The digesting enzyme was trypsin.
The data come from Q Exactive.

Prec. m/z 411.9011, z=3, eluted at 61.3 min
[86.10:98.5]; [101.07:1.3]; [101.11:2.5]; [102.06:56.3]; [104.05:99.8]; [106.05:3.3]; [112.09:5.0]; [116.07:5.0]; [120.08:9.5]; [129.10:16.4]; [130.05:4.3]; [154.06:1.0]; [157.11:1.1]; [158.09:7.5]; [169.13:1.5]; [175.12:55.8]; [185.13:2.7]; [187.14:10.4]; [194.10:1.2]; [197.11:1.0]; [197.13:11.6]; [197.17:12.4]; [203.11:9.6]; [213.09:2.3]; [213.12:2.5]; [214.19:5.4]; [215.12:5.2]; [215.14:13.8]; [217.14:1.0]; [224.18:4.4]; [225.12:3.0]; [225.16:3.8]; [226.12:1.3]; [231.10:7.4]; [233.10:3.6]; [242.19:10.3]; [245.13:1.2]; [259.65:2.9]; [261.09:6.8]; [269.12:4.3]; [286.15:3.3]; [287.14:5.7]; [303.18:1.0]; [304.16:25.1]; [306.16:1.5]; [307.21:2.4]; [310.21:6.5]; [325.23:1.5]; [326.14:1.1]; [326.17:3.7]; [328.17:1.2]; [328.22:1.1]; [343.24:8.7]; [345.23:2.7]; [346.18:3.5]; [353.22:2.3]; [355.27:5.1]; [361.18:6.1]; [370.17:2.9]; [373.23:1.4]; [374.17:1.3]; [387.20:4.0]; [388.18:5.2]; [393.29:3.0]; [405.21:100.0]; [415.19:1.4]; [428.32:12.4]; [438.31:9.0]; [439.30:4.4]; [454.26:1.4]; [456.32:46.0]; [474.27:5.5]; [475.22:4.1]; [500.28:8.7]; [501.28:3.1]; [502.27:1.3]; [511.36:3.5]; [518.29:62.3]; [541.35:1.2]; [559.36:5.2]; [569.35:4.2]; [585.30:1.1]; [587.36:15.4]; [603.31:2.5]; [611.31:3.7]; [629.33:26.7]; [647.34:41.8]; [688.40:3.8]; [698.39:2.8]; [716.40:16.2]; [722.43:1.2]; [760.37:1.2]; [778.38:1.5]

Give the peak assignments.
y1 +R (175.12); y2 +E (304.16); y3 +T (405.21); y3(2+) (203.11); y4 +L (518.29); y4(2+) (259.65); y5 +E (647.34); y6 +M (778.38); b2 +KL (242.19); b3 +T (343.24); b4 +L (456.32); b5 +M (587.36); b6 +E (716.40); y1-18 (157.11); y1-17 (158.09); y2-18 (286.15); y2-17 (287.14); y3-18 (387.20); y3-17 (388.18); y3-18(2+) (194.10); y4-18 (500.28); y5-18 (629.33); y6-18 (760.37); b2-18 (224.18); b2-17 (225.16); b3-18 (325.23); b4-18 (438.31); b4-17 (439.30); b5-18 (569.35); b6-18 (698.39); a1 (101.11); a2 (214.19); a4 (428.32); a5 (559.36); int(LT-28) (187.14); int(LT-18) (197.13); int(TE-18) (213.09); int(LT) (215.14); int(LM-28) (217.14); int(TE) (231.10); int(ME-28) (233.10); int(LM) (245.13); int(ME) (261.09); int(LTL-18) (310.21); int(TLM-18) (328.17); int(LTL) (328.22); int(TLM) (346.18); int(LME) (374.17); int(TLME) (475.22); imm(L/I) (86.10); imm(E) (102.06); imm(M) (104.05); imm(R-17) (112.09)

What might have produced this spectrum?
KLTLMELTER
Confidence: 0.99

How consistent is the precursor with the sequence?
The mass error is +1.3 ppm, as the calculated m/z is 411.9006.

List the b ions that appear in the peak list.
b2, b3, b4, b5 and b6.

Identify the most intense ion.
Ion: y3. m/z: 405.21. Corresponds to the last 3 residues (TER), charge 1+.